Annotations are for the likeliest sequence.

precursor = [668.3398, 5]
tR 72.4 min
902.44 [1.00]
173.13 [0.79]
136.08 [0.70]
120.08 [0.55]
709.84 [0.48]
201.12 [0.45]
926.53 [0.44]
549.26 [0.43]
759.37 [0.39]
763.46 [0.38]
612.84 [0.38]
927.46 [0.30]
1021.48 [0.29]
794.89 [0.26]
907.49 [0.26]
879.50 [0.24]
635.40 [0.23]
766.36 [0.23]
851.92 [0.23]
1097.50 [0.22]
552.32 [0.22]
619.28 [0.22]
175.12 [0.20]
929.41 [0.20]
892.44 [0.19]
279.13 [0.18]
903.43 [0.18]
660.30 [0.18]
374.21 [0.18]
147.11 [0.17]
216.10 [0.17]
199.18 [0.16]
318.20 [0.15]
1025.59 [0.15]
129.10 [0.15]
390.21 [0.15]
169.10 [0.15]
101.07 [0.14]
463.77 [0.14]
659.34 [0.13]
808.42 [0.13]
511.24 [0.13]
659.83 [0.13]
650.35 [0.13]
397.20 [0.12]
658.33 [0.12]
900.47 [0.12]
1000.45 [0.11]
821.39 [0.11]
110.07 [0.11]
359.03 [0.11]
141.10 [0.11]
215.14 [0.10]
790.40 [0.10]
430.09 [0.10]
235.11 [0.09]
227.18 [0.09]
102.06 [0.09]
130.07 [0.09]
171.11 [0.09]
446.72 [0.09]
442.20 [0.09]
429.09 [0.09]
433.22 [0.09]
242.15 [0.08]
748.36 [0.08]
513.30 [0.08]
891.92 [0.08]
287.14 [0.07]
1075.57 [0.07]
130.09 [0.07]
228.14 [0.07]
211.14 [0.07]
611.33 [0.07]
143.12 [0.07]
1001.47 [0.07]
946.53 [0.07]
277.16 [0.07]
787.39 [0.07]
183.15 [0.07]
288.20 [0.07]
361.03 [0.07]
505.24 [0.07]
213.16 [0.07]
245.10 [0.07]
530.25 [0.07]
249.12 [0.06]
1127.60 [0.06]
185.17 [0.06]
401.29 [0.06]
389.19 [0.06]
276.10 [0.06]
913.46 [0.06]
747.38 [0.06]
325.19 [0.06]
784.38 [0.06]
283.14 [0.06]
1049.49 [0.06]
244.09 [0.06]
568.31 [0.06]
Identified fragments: 175.12: y_1 +R, 288.20: y_2 +L, 401.29: y_3 +L, 635.40: y_5 +PH, 318.20: y_5^2, 763.46: y_7 +GA, 926.53: y_8 +Y, 463.77: y_8^2, 1025.59: y_9 +V, 513.30: y_9^2, 433.22: b_3 +FER, 658.33: b_5 +PQ, 821.39: b_6 +Y, 892.44: b_7 +A, 446.72: b_7^2, 1021.48: b_8 +E, 511.24: b_8^2, 659.83: b_11^2 +ILA, 891.92: b_15^2, 927.46: b_16^2 +A, 1049.49: b_18^2 +PM(ox), 1001.47: y_18-18^2, 249.12: a_2, 101.07: immonium Q, 102.06: immonium E, 110.07: immonium H, 120.08: immonium F, 136.08: immonium Y
Peptide candidates:
- FERPQYAEILADHPDAPM(ox)SQVYGAPHLLR: near certain
Calculated mass: 3336.6350 Da
Cleavages seen: 16 of 28
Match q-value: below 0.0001
Species: Homo sapiens
Neutral mass: 3336.663 Da

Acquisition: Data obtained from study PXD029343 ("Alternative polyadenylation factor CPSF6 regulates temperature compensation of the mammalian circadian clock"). Sampled organism(s): Homo sapiens. The sample: strain: U-2 OS; material: cells. The protease here was trypsin. For these measurements the instrument was Q Exactive HF and fragmentation was done by HCD.